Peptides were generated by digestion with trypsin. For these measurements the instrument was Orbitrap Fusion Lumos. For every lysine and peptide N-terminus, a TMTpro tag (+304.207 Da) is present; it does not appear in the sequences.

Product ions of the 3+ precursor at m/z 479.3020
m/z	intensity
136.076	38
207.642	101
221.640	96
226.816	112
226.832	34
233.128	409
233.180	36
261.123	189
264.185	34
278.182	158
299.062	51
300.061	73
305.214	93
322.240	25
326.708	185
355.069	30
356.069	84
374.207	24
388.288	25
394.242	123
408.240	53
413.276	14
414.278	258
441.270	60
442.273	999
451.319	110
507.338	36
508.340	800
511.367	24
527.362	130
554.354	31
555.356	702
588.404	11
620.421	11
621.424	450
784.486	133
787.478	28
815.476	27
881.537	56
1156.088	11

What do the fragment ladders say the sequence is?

The neutral mass is 1434.884 Da for the 3+ precursor at m/z 479.3020.

y series, read from the C-terminus, beginning at water plus a proton (19.018):
y1 451.319: +432.301 = K(+304.21)
y2 508.340: +57.021 = G
y3 621.424: +113.084 = L/I
y4 784.486: +163.062 = Y
y5 881.537: +97.051 = P
From: last y ion; to: whole peptide (MH+); difference: 554.35 = perhaps H + L/I, after taking off the terminal +304.21 (order unknown)

The b ladder begins at 1.007 (a proton) and is read from the N-terminus:
b1 442.273: +441.266 = H with the terminal +304.21
b2 555.356: +113.083 = L/I
b4 815.476: +260.120 = perhaps L/I + M(+15.99), or P + Y (order unknown)
Beyond the last b ion, up to the whole peptide (MH+, less water): 602.40 = a stretch of undetermined residues

The matching peptide is HLPYIGK; 1434.884 Da is its calculated mass. Telling L from I takes more than these masses.

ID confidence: 99%
Peak labels: imm(Y) at 136.076, b1++ at 221.640, int PY-CO at 233.128, int PY at 261.123, b2++ at 278.182, intact tag at 305.214, b3++ at 326.708, int LPY at 374.207, b4++ at 408.240, a1+ at 414.278, y5++ at 441.270, b1+ at 442.273, y1+ at 451.319, y2+ at 508.340, a2+ at 527.362, b2+ at 555.356, y3+ at 621.424, y4+ at 784.486, a4+ at 787.478, b4+ at 815.476, y5+ at 881.537